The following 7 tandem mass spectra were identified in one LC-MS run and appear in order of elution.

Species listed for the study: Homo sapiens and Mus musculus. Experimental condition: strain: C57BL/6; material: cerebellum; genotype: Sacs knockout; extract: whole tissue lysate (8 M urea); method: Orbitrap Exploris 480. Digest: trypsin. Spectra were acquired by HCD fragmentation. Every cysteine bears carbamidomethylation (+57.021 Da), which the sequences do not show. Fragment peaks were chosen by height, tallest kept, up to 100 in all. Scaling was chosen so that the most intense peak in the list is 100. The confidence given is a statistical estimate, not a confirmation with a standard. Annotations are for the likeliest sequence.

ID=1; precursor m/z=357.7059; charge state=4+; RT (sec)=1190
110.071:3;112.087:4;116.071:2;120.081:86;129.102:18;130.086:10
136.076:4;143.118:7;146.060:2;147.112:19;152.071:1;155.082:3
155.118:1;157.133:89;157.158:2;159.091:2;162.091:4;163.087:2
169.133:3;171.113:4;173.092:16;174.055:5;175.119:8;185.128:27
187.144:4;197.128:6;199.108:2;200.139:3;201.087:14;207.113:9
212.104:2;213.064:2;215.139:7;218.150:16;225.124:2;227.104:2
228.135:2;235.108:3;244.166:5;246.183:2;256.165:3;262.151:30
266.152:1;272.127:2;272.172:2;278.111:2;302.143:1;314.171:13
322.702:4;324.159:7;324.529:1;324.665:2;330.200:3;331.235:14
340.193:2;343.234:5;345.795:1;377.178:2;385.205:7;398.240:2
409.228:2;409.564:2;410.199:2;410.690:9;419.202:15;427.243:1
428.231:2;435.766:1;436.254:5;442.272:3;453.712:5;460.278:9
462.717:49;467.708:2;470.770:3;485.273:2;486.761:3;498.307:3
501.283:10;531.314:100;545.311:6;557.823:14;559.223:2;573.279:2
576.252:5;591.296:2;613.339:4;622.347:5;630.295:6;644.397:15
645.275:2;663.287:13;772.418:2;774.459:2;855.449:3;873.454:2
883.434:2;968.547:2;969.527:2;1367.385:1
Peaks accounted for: R-NH3 immonium 112.09 | y1-H2O 129.10 | y1-NH3 130.09 | y1 147.11 | a2 157.13 | b2 185.13 | y2 246.18 | b3 314.17 | y3 343.23 | y7-NH3++ 427.24 | y7++ 435.77 | y8++ 501.28 | y9++ 557.82 | y10-H2O++ 613.34 | y10++ 622.35
Suggested sequence: LAEIMNRKEPVK
Probability correct: 0.99
Competing matches: none
Modifications: none | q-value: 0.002 | Order not shown by the fragments: L1-A2, N6-E9

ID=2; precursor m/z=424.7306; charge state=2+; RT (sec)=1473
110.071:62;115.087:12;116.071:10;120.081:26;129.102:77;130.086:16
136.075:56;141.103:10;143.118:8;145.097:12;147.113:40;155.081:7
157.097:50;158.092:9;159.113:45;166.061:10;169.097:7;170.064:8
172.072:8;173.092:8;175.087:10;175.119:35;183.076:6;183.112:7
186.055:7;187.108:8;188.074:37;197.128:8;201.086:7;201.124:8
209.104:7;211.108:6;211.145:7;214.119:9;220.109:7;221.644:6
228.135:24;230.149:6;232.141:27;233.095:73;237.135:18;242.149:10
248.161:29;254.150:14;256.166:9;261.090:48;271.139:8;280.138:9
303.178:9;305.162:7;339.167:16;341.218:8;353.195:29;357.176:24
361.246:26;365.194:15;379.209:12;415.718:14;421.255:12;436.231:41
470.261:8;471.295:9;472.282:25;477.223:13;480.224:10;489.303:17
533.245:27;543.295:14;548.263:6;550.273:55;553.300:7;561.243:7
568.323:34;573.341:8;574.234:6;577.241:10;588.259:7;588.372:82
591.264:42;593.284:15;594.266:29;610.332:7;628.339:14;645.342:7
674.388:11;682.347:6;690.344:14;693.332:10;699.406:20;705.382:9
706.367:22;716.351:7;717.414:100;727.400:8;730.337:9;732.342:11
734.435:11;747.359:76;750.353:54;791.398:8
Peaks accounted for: y1-H2O 129.10 | y1-NH3 130.09 | y1 147.11 | y2-H2O 230.15 | a2 233.10 | y2 248.16 | b2 261.09 | internal EVQ-H2O 339.17 | internal VQL 341.22 | internal EVQ 357.18 | y3 361.25 | internal EVQL 470.26 | y4-H2O 471.30 | y4-NH3 472.28 | y4 489.30 | y5 588.37 | y6-H2O 699.41 | y6 717.41
Suggested sequence: MEVQLTK
Probability correct: 0.99
Competing matches: none
Modifications: none | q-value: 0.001 | Order not shown by the fragments: none

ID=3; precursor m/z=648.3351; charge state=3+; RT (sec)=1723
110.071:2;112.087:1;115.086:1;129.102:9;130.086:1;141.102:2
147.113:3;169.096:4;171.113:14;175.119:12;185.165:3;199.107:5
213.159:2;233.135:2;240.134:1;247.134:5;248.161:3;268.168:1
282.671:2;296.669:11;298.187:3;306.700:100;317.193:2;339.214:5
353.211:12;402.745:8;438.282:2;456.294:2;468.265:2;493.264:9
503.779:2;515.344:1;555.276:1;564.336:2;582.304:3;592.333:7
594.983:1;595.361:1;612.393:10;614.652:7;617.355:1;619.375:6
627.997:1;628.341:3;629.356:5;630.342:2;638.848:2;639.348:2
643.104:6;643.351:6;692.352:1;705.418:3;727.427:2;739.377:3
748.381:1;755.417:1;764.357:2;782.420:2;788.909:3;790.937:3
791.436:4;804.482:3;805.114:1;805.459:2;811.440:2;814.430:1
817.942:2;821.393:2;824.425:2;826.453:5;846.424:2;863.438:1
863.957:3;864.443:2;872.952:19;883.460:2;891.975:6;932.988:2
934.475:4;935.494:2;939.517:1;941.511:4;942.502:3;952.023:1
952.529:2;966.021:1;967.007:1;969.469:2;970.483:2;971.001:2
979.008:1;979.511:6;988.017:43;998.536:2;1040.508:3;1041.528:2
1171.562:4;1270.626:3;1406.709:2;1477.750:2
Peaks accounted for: y1-H2O 129.10 | y1-NH3 130.09 | y1 147.11 | a2 171.11 | b2 199.11 | y2 248.16 | a3 268.17 | y16+++ 582.30 | y17+++ 614.65 | y6 692.35 | y13++ 739.38 | y14++ 788.91 | y7 821.39 | y15++ 824.43 | b9-H2O 863.44 | y16-H2O++ 863.96 | y16-NH3++ 864.44 | y16++ 872.95 | y8 934.48 | y12 1406.71 | y13 1477.75
Suggested sequence: TPPAVATDQKLEESEVTK
Probability correct: 0.99
Competing matches: none
Modifications: none | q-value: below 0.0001 | Order not shown by the fragments: T7-K10, E13-V16
Likely co-fragmented peptide: QRAHVIVMAATNRPNSIDPALRR, 4+, precursor 647.36. Ions: y1 175.12 | b4 493.26 | y4 515.34 | b5 592.33 | y5 612.39 | b6 705.42 | y6 727.43 | b7 804.48

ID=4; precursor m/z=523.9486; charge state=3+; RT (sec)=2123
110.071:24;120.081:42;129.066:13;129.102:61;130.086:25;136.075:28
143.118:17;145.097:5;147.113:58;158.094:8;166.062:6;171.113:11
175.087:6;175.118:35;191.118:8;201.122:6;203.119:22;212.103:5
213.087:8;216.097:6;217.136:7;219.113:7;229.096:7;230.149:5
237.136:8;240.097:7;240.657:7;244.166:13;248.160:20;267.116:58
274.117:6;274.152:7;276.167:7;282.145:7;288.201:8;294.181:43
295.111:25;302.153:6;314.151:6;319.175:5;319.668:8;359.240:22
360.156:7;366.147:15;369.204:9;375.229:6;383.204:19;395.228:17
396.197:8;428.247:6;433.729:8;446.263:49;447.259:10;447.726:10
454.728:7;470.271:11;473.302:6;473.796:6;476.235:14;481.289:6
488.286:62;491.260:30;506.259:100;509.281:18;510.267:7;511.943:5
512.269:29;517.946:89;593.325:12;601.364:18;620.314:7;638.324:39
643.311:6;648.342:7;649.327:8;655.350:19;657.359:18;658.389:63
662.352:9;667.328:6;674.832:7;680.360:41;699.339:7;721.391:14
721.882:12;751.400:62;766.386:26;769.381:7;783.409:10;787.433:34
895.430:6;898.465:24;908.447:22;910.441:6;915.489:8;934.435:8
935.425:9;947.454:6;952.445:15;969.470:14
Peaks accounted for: y1-NH3 158.09 | y1 175.12 | b2-NH3 240.10 | y2 288.20 | b5-H2O++ 319.18 | b5-NH3++ 319.67 | y3 359.24 | b6-H2O++ 383.20 | b3-NH3 396.20 | b7-H2O++ 447.73 | y4-H2O 470.27 | b8-H2O++ 476.24 | y4 488.29 | b4-NH3 509.28 | precursor-H2O+++ 517.95 | y5 601.36 | b5-NH3 638.32 | b5 655.35 | y11++ 657.36 | y6 658.39 | y12++ 721.39 | b6-NH3 766.39 | b6 783.41 | y7 787.43 | b7-NH3 895.43 | y8-NH3 898.47 | y8 915.49 | b8-NH3 952.45 | b8 969.47
Suggested sequence: QQRLEQEGLEALR
Probability correct: 0.99
Competing matches: none
Modifications: none | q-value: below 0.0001 | Order not shown by the fragments: R3-E5
Likely co-fragmented peptide: M[Oxidation]FASFPTTK, 2+, precursor 523.25. Ions: y1 147.11 | y2 248.16 | b2 295.11 | b3 366.15 | y4 446.26 | y5 593.33 | y6 680.36 | y7 751.40

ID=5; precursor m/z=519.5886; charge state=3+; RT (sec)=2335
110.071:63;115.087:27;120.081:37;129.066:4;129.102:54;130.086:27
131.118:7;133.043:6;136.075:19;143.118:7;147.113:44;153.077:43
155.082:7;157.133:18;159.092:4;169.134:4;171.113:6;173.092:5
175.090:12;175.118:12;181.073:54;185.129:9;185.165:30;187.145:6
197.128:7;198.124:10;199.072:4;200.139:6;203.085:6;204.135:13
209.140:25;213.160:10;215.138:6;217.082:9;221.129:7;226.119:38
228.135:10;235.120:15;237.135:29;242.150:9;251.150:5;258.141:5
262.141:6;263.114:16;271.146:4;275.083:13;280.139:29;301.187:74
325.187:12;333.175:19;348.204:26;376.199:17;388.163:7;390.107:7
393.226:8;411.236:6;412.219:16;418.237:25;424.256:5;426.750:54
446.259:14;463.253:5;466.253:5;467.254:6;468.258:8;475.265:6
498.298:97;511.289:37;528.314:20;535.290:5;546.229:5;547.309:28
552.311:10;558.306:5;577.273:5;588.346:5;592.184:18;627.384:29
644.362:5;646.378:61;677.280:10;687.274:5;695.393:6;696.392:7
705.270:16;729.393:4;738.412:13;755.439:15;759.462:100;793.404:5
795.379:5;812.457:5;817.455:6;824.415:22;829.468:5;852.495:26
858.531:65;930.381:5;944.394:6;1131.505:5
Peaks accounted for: y1-H2O 129.10 | y1-NH3 130.09 | C(cam) immonium 133.04 | y1 147.11 | a2 175.09 | b2 203.09 | y2 204.14 | internal GGL 228.14 | internal CGG 275.08 | y3 301.19 | internal PQV 325.19 | internal CGGL 388.16 | internal DCGG 390.11 | y4-H2O 411.24 | y4-NH3 412.22 | y8-NH3++ 418.24 | internal PQVV 424.26 | y8++ 426.75 | y5-NH3 511.29 | y5 528.31 | internal PQVVQ 552.31 | b6 592.18 | y6 627.38 | b7 705.27 | y7-NH3 738.41 | y7 755.44 | y8 852.50 | b9 930.38
Suggested sequence: MADCGGLPQVVQPGK
Probability correct: 0.99
Competing matches: none
Modifications: only the fixed ones | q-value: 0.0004 | Order not shown by the fragments: M1-A2, D3-G6, V11-Q12

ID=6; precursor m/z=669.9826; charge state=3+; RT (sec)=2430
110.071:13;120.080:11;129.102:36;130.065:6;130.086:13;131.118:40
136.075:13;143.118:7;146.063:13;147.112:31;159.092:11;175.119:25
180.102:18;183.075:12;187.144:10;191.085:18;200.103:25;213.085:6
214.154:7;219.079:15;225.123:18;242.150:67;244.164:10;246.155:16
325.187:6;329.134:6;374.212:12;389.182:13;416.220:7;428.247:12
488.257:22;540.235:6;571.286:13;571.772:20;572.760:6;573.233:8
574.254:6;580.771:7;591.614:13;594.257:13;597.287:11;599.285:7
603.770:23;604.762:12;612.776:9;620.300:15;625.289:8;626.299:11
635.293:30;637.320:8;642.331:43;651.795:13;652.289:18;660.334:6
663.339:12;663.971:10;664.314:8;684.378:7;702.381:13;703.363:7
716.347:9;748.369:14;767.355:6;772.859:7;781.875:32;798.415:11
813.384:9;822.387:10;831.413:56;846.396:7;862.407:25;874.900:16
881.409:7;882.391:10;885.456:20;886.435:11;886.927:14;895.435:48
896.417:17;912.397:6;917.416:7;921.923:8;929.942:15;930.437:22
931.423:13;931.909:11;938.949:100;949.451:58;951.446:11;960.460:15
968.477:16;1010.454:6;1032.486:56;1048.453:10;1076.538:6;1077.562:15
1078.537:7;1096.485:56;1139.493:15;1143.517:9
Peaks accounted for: y1-H2O 129.10 | y1-NH3 130.09 | y1 147.11 | W immonium 159.09 | a2 191.09 | b2 219.08 | b3-H2O 329.13 | y7++ 416.22 | y15+++ 626.30 | precursor-H2O+++ 663.97 | precursor-NH3+++ 664.31 | y6-H2O 684.38 | y6 702.38 | y11++ 716.35 | y12-H2O++ 772.86 | y12++ 781.88 | y13-H2O++ 822.39 | y13++ 831.41 | b7 862.41 | y14-H2O++ 886.44 | y14-NH3++ 886.93 | y14++ 895.44 | y15-H2O++ 929.94 | y15-NH3++ 930.44 | b15++ 931.42 | y15++ 938.95 | y8 960.46 | b8 1048.45
Suggested sequence: MSQVMREWEEAERQAK
Probability correct: 0.99
Competing matches: none
Modifications: none | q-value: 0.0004 | Order not shown by the fragments: R6-E7, A11-A15

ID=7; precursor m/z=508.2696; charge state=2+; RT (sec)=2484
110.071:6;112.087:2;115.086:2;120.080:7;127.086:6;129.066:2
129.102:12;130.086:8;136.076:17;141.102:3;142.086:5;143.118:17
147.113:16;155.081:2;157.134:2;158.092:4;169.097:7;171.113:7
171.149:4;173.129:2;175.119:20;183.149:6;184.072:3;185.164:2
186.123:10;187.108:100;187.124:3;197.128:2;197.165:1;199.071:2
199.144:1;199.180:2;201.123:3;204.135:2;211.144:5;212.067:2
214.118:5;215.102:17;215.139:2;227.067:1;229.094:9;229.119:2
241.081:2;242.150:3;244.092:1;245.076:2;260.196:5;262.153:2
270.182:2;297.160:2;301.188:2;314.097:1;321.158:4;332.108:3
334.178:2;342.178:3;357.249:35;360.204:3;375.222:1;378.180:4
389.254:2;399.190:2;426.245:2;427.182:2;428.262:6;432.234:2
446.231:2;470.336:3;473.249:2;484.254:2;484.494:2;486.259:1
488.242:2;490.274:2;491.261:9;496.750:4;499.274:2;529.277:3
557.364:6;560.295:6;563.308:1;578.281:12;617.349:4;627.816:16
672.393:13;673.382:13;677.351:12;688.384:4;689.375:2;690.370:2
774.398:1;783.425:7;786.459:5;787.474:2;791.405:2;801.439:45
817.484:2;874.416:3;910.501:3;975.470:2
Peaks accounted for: y1-H2O 129.10 | y1-NH3 130.09 | y1 147.11 | internal SL-CO 173.13 | internal LP-CO 183.15 | a2 187.11 | internal SL 201.12 | internal LP 211.14 | b2 215.10 | internal ED-H2O 227.07 | internal VE 229.12 | internal ED 245.08 | y2 260.20 | y5-H2O++ 270.18 | internal EDS-H2O 314.10 | internal EDS 332.11 | y3 357.25 | y4 470.34 | y5 557.36 | y6 672.39 | y7-H2O 783.43 | y7 801.44
Suggested sequence: DVEDSLPIK
Probability correct: 0.99
Competing matches: none
Modifications: none | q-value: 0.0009 | Order not shown by the fragments: D1-V2